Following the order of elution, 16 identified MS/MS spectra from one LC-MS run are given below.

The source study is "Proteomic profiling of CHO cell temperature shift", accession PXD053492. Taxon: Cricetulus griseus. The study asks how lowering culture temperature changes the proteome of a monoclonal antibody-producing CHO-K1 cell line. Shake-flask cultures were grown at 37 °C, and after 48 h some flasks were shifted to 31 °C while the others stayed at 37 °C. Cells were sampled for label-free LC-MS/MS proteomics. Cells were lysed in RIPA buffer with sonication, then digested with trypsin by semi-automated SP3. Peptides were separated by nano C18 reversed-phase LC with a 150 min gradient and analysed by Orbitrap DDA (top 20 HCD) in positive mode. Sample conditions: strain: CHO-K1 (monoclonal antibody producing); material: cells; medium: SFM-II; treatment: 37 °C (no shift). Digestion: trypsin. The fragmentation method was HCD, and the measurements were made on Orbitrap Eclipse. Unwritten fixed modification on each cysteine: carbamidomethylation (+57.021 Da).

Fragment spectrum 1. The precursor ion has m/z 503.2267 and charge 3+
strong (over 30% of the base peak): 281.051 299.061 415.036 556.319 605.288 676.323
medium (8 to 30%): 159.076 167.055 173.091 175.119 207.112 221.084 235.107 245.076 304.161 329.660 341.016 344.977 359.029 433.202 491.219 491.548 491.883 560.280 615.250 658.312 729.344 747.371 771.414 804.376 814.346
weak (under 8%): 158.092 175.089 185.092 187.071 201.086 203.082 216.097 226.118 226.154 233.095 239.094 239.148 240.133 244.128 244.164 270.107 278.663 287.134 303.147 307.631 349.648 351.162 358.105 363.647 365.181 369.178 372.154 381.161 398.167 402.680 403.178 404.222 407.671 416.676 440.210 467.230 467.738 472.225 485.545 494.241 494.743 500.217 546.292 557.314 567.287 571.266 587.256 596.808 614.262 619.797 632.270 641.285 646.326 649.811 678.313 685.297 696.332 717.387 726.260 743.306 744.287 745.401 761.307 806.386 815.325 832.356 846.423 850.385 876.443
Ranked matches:
  QKEMDEAATAEER: almost certain, 99%
Peak annotations: 158.09 = y1-NH3; 175.12 = y1; 185.09 = b3-NH3^2; 226.12 = int(AAT-H2O); 239.15 = b2-H2O; 240.13 = b2-NH3; 244.13 = int(AAT); 287.13 = y2-NH3; 303.15 = y5^2; 304.16 = y2; 307.63 = b5-H2O^2; 329.66 = y6-H2O^2; 365.18 = y7-H2O^2; 369.18 = b3-NH3; 372.15 = b6-H2O^2; 381.16 = b6^2; 407.67 = b7-H2O^2; 416.68 = b7^2; 433.20 = y3; 500.22 = b4-NH3; 605.29 = y5; 614.26 = b5-H2O; 615.25 = b5-NH3; 632.27 = b5; 658.31 = y6-H2O; 676.32 = y6; 729.34 = y7-H2O; 743.31 = b6-H2O; 744.29 = b6-NH3; 747.37 = y7; 761.31 = b6; 814.35 = b7-H2O; 815.33 = b7-NH3; 832.36 = b7

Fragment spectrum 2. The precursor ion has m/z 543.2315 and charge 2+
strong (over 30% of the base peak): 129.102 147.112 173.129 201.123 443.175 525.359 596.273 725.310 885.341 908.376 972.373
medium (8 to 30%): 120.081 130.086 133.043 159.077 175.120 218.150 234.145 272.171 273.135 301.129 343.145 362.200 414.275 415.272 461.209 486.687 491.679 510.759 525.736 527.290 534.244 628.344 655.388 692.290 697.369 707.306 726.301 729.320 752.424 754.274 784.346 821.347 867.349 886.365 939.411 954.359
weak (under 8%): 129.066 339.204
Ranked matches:
  ISCESM(ox)GASK: almost certain, 99%
Peak annotations: 129.07 = int(GA); 129.10 = y1-H2O; 130.09 = y1-NH3; 133.04 = immonium C(cam); 147.11 = y1; 159.08 = int(AS); 173.13 = a2; 201.12 = b2; 234.15 = y2; 343.15 = b3-H2O; 362.20 = y4; 443.18 = y8^2; 486.69 = y9^2; 596.27 = y6; 707.31 = y7-H2O; 725.31 = y7; 821.35 = y8-CH4SO; 885.34 = y8; 908.38 = y9-CH4SO; 954.36 = y9-H2O; 972.37 = y9

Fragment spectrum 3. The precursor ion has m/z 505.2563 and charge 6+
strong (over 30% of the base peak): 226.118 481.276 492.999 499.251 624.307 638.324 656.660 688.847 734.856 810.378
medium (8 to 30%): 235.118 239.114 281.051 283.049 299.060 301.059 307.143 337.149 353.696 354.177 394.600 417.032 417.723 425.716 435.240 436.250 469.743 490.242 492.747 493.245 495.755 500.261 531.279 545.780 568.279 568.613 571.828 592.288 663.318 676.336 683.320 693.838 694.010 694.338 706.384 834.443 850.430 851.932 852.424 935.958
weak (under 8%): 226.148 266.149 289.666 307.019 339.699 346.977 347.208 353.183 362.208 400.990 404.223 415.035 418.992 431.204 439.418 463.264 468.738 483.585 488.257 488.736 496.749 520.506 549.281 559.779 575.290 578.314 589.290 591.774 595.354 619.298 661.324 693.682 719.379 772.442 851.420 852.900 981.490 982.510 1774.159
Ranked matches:
  KPPSAPQQPQPPAPHPQQQHPQNQAHR: highly likely, 90%
Peak annotations: 266.15 = int(PPA); 289.67 = b6^2; 353.18 = int(PPSA); 353.70 = b7^2; 354.18 = int(PQQ); 417.72 = b8^2; 425.72 = y7^2; 463.26 = b5-H2O; 481.28 = b5; 490.24 = y12^3; 500.26 = int(PPAPH); 568.28 = y14^3; 568.61 = y14^3 isotope; 624.31 = y16^3; 656.66 = y17^3; 676.34 = int(PQQPQP); 706.38 = b7; 734.86 = y12^2; 834.44 = b8; 850.43 = y7; 935.96 = y16^2

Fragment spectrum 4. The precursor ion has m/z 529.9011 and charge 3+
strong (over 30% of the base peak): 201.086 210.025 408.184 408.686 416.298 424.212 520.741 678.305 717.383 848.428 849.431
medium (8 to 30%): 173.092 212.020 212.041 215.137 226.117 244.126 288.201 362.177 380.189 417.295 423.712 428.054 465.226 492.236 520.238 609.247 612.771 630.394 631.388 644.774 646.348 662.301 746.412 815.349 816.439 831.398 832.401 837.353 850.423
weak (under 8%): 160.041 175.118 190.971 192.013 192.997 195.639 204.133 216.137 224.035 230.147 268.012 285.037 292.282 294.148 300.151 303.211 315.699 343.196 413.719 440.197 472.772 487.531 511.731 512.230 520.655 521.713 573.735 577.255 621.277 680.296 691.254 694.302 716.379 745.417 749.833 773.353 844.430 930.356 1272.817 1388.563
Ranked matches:
  AEVAAGDHPTDTEM(ox)K: highly likely, 90%
Peak annotations: 173.09 = a2; 201.09 = b2; 230.15 = y2-CH4SO; 294.15 = y2; 300.15 = b3; 424.21 = b5-H2O; 573.74 = y10^2; 577.26 = y11-CH4SO^2; 609.25 = y11^2; 612.77 = y12-CH4SO^2; 644.77 = y12^2; 662.30 = y13-CH4SO^2; 694.30 = y13^2; 749.83 = y14-H2O^2; 773.35 = y7-CH4SO; 837.35 = y7

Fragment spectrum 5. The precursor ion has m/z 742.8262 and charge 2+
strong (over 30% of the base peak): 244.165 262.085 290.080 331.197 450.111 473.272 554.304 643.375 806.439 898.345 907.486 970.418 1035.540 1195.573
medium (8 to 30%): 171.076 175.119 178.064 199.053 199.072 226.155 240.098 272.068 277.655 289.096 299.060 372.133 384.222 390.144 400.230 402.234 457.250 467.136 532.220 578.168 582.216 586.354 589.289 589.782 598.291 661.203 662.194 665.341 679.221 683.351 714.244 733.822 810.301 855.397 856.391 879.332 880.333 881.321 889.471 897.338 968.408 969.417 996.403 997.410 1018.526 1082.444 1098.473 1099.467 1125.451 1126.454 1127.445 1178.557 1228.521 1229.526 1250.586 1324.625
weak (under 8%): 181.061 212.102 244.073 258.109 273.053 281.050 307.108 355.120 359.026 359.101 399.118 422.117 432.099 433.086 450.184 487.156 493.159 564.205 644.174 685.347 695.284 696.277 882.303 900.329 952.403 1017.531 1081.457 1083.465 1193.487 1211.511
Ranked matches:
  CECQTYGIAASPK: almost certain, 99%
Peak annotations: 226.16 = y2-H2O; 244.17 = y2; 262.09 = a2; 272.07 = b2-H2O; 289.10 = int(CQ); 290.08 = b2; 331.20 = y3; 372.13 = int(CQT-H2O); 384.22 = y4-H2O; 390.14 = int(CQT); 402.23 = y4; 422.12 = a3; 432.10 = b3-H2O; 450.11 = b3; 473.27 = y5; 578.17 = b4; 586.35 = y6; 589.29 = y11-H2O^2; 589.78 = y11-NH3^2; 598.29 = y11^2; 643.38 = y7; 661.20 = b5-H2O; 662.19 = b5-NH3; 679.22 = b5; 733.82 = prec-H2O^2; 806.44 = y8; 889.47 = y9-H2O; 907.49 = y9; 1017.53 = y10-H2O; 1018.53 = y10-NH3; 1035.54 = y10; 1178.56 = y11-NH3; 1195.57 = y11; 1324.63 = y12

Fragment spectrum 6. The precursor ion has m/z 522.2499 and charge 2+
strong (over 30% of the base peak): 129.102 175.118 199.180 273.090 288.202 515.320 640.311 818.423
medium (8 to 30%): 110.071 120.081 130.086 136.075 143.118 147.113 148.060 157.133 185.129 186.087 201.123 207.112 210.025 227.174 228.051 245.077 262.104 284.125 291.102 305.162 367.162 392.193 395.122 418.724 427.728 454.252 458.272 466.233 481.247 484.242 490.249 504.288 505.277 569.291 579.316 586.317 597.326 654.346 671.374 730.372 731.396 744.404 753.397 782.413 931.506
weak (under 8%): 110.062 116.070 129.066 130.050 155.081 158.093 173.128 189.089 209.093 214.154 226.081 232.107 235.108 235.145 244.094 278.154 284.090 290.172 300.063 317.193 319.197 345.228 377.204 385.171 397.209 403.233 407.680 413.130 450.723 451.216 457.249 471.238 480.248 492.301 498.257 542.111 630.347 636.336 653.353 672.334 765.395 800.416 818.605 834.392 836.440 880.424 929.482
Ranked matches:
  LPGETVGQNE: highly likely, 90%
Peak annotations: 130.05 = y1-H2O; 148.06 = y1; 244.09 = y2-H2O; 245.08 = y2-NH3; 262.10 = y2; 397.21 = b4; 480.25 = b5-H2O; 498.26 = b5; 579.32 = b6-H2O; 597.33 = b6; 636.34 = b7-H2O; 654.35 = b7; 782.41 = b8

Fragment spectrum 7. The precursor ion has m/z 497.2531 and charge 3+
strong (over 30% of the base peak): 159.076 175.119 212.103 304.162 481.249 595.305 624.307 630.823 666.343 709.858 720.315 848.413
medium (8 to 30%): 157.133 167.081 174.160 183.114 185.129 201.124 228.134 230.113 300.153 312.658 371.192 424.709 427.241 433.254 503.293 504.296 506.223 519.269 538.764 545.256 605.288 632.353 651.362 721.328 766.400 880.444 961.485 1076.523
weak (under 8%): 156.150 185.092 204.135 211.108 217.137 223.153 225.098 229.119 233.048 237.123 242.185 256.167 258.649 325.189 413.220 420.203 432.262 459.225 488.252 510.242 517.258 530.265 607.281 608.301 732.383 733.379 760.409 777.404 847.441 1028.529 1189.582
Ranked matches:
  ASAALDIKDVSDER: almost certain, 99%
Peak annotations: 157.13 = int(AL-CO); 159.08 = b2; 175.12 = y1; 185.13 = int(AL); 201.12 = int(LD-CO); 212.10 = b3-H2O; 229.12 = int(LD); 230.11 = b3; 242.19 = int(IK); 256.17 = int(AAL); 300.15 = int(ALD); 304.16 = y2; 371.19 = int(AALD); 424.71 = y7^2; 481.25 = y8^2; 506.22 = y4; 538.76 = y9^2; 595.31 = y10^2; 605.29 = y5; 630.82 = y11^2; 666.34 = y12^2; 709.86 = y13^2; 720.32 = y6; 848.41 = y7; 961.49 = y8; 1076.52 = y9

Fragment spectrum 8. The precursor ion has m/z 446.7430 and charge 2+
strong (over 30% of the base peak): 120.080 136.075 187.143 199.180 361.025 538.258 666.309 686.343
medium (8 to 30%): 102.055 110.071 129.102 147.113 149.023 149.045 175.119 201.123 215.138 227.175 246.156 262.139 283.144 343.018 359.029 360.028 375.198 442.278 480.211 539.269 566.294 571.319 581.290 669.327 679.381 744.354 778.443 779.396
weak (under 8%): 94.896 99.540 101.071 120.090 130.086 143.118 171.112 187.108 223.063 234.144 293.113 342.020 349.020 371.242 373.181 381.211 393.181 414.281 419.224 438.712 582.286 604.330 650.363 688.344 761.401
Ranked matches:
  LLSVSMDK: almost certain, 99%
Peak annotations: 129.10 = y1-H2O; 130.09 = y1-NH3; 147.11 = y1; 199.18 = a2; 227.18 = b2; 262.14 = y2; 393.18 = y3; 480.21 = y4; 666.31 = y6; 779.40 = y7

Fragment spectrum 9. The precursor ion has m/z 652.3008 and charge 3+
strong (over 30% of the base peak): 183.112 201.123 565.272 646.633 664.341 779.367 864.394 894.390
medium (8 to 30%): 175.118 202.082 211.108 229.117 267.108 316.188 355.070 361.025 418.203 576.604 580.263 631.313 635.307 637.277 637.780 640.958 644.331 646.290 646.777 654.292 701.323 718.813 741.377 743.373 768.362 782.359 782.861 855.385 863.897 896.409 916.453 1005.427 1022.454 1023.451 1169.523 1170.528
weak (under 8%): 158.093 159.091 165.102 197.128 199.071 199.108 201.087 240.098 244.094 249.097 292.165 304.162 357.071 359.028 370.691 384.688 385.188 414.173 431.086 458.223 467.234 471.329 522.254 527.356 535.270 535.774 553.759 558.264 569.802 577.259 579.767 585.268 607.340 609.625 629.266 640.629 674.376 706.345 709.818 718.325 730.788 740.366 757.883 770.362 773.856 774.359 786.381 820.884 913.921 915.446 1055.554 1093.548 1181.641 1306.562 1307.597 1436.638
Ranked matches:
  EVYKEHFQDDVFNER: almost certain, 99%
Peak annotations: 158.09 = y1-NH3; 175.12 = y1; 201.12 = a2; 211.11 = b2-H2O; 229.12 = b2; 244.09 = int(QD); 249.10 = int(EH-H2O); 267.11 = int(EH); 292.17 = int(YK); 304.16 = y2; 384.69 = b6-H2O^2; 418.20 = y3; 458.22 = b7-H2O^2; 467.23 = b7^2; 522.25 = b8-H2O^2; 558.26 = int(YKEH); 565.27 = y4; 579.77 = b9-H2O^2; 580.26 = b9-NH3^2; 585.27 = y9^2; 631.31 = b5-H2O; 637.28 = b10-H2O^2; 637.78 = b10-NH3^2; 646.29 = b10^2; 646.63 = prec-NH3^3; 664.34 = y5; 718.33 = y11^2; 768.36 = b6-H2O; 773.86 = y12-NH3^2; 774.36 = y12-NH3^2 isotope; 779.37 = y6; 782.36 = y12^2; 782.86 = y12^2 isotope; 786.38 = b6; 855.39 = y13-NH3^2; 863.90 = y13^2; 894.39 = y7; 915.45 = b7-H2O; 1005.43 = y8-NH3; 1022.45 = y8; 1023.45 = y8 isotope; 1169.52 = y9; 1170.53 = y9 isotope; 1306.56 = y10

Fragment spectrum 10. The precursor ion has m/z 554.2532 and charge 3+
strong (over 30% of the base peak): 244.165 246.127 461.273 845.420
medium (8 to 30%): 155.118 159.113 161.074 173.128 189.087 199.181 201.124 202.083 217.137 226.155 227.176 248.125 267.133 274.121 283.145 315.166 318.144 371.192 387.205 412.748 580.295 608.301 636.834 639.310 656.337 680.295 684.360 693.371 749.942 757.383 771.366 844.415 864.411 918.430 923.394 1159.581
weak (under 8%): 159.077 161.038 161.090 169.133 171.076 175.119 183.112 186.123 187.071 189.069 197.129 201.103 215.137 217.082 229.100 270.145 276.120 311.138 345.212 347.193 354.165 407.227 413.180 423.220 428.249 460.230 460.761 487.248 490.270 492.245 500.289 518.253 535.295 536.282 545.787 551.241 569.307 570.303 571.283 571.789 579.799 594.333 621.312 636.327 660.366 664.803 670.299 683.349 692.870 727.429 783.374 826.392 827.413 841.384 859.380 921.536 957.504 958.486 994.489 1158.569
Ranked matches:
  KTDFFVGGEEGM(ox)AEK: highly likely, 90%
Peak annotations: 347.19 = y3; 487.25 = y5-CH4SO; 492.25 = b4; 551.24 = y5; 621.31 = b5-H2O; 639.31 = b5; 680.30 = y6; 859.38 = y9-CH4SO; 923.39 = y9

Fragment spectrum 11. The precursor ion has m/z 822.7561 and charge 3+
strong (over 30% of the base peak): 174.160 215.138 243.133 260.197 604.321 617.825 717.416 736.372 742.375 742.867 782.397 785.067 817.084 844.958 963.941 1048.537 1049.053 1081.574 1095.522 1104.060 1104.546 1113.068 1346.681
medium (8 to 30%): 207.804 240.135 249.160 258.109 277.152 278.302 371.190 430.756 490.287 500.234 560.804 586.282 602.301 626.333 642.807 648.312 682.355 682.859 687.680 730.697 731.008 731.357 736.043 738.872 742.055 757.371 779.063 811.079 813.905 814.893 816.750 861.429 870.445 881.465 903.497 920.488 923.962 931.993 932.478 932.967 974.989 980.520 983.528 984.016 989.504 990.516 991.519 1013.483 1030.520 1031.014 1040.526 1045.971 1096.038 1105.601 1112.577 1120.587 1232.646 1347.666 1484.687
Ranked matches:
  LEQEKELLHNQNSWLNTELK: almost certain, 99%
Peak annotations: 215.14 = a2; 243.13 = b2; 258.11 = int(EQ); 260.20 = y2; 371.19 = b3; 490.29 = y4; 500.23 = b4; 560.80 = b9^2; 604.32 = y5; 617.83 = b10^2; 717.42 = y6; 738.87 = b12^2; 742.38 = y12^2; 757.37 = b6; 782.40 = b13^2; 785.07 = y19^3; 816.75 = prec-H2O^3; 817.08 = prec-NH3^3; 870.45 = b7; 903.50 = y7; 983.53 = b8; 984.02 = y16^2; 990.52 = y8; 991.52 = y8 isotope; 1030.52 = b17-H2O^2; 1031.01 = b17-NH3^2; 1048.54 = y17^2; 1095.52 = b18-NH3^2; 1104.06 = b18^2; 1112.58 = y18^2; 1120.59 = b9; 1232.65 = y10; 1346.68 = y11

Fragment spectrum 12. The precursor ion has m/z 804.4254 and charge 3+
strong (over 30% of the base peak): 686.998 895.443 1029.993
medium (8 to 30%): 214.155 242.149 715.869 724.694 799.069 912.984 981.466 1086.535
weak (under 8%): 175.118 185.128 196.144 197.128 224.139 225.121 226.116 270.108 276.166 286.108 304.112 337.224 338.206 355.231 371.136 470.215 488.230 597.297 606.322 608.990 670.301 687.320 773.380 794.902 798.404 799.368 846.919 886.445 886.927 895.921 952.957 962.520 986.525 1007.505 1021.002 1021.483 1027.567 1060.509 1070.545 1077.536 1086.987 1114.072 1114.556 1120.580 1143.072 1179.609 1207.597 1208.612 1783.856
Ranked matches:
  ALSSEVPQESEVKPCLLQLQR: highly likely, 90%
Peak annotations: 175.12 = y1; 185.13 = b2; 470.22 = b5-H2O; 488.23 = b5; 912.98 = y15^2; 962.52 = y16^2; 1027.57 = y8; 1070.55 = y18^2; 1114.07 = y19^2

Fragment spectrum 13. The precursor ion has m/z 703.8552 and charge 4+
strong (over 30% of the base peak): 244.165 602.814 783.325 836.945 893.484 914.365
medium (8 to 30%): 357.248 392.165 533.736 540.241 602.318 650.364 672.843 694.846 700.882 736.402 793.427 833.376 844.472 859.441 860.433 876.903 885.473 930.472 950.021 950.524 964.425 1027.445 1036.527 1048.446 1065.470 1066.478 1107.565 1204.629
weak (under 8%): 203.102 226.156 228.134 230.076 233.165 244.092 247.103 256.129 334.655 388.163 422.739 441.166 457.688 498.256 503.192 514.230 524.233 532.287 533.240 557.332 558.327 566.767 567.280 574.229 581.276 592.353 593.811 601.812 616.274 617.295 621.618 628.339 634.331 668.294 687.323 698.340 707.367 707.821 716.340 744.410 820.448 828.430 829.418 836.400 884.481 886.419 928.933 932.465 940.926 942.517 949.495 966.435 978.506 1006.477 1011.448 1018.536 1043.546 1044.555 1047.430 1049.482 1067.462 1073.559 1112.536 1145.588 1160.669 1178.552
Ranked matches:
  HSSEVQDMILSNATADRIPIAMSGIR: almost certain, 99%
Peak annotations: 334.66 = b6^2; 392.17 = b7^2; 422.74 = y8^2; 441.17 = b4; 457.69 = b8^2; 514.23 = b9^2; 540.24 = b5; 557.33 = y10^2; 634.33 = y6; 650.36 = y12^2; 668.29 = b6; 700.88 = y13^2; 736.40 = y14^2; 783.33 = b7; 793.43 = y15^2; 828.43 = y16-NH3^2; 836.95 = y16^2; 844.47 = y8; 884.48 = y17-H2O^2; 893.48 = y17^2; 914.37 = b8; 950.02 = y18^2; 950.52 = y18^2 isotope; 1027.45 = b9
Likely interfering peptide: RFLDGDEMTLADCNLLPK [z=3] - 244.17 = y2; 357.25 = y3; 532.29 = b4; 744.41 = y6; 833.38 = b7; 930.47 = y8; 964.43 = b8; 1065.47 = b9; 1178.55 = b10

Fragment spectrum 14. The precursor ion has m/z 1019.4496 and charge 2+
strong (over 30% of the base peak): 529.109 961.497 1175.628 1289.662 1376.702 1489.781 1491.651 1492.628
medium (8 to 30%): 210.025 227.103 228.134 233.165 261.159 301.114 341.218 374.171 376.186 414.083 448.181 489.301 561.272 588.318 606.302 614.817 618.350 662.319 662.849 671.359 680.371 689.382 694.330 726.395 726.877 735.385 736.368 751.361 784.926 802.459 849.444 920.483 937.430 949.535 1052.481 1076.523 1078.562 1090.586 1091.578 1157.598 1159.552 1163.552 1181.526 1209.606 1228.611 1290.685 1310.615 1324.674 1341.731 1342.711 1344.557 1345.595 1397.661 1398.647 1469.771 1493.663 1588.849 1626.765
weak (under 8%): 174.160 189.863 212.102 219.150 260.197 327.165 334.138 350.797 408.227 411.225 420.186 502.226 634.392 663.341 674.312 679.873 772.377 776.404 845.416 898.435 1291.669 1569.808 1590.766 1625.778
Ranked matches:
  GDQFVFYEDWGETMVSK: highly likely, 90%
Peak annotations: 301.11 = b3; 420.19 = a4; 448.18 = b4; 694.33 = b6; 751.36 = y7; 937.43 = y8; 1052.48 = y9; 1181.53 = y10; 1344.56 = b11; 1491.65 = y12

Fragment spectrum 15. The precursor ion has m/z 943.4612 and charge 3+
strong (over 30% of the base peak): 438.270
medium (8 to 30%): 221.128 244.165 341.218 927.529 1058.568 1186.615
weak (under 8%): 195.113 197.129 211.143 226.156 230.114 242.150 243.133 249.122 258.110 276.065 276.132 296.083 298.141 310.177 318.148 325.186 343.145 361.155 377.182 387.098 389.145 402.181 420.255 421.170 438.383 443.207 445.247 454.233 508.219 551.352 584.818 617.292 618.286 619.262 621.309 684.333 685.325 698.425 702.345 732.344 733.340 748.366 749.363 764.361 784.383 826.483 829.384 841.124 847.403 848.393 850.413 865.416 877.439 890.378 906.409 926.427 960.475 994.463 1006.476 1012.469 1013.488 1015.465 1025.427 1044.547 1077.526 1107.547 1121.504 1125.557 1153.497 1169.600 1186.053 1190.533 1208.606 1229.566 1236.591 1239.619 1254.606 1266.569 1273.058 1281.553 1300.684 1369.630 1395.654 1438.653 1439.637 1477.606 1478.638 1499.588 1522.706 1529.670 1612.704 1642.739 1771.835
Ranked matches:
  TFPVQEYFLEDCIQMTQFIPPPK: almost certain, 99%
Peak annotations: 195.11 = int(PP); 197.13 = int(PV); 211.14 = int(IP); 221.13 = a2; 226.16 = y2-H2O; 230.11 = int(TQ); 242.15 = int(IQ); 243.13 = int(LE); 244.17 = y2; 249.12 = b2; 258.11 = int(QE); 276.07 = int(DC); 276.13 = int(QF); 325.19 = int(PVQ); 341.22 = y3; 343.15 = int(QMT-H2O); 361.16 = int(QMT); 377.18 = int(TQF); 402.18 = int(CIQ); 421.17 = int(QEY); 438.27 = y4; 445.25 = b4; 508.22 = int(MTQF); 551.35 = y5; 584.82 = y10-H2O^2; 617.29 = int(PVQEY); 684.33 = b6-H2O; 685.33 = b6-NH3; 698.43 = y6; 702.35 = b6; 764.36 = int(PVQEYF); 826.48 = y7; 847.40 = b7-H2O; 848.39 = b7-NH3; 865.42 = b7; 927.53 = y8; 994.46 = b8-H2O; 1012.47 = b8; 1058.57 = y9; 1107.55 = b9-H2O; 1125.56 = b9; 1169.60 = y10-NH3; 1186.62 = y10; 1236.59 = b10-H2O; 1254.61 = b10; 1369.63 = b11; 1529.67 = b12; 1642.74 = b13

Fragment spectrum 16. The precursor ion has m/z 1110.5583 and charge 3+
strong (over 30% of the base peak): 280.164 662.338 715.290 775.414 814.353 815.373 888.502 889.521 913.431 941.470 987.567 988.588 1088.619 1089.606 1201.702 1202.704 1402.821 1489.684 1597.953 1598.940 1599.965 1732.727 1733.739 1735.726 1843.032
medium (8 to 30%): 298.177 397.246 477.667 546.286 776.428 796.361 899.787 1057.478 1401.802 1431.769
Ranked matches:
  AASSDPGEVVSSACAVDEPVTVLTVILDADLTK: highly likely, 90%
Peak annotations: 280.16 = int(PVT-H2O); 298.18 = int(PVT); 397.25 = int(PVTV); 662.34 = y6; 715.29 = b8; 775.41 = y7; 796.36 = b9-H2O; 814.35 = b9; 888.50 = y8; 913.43 = b10; 987.57 = y9; 1088.62 = y10; 1201.70 = y11; 1202.70 = y11 isotope; 1401.80 = y13; 1597.95 = y15; 1732.73 = b18; 1733.74 = b18 isotope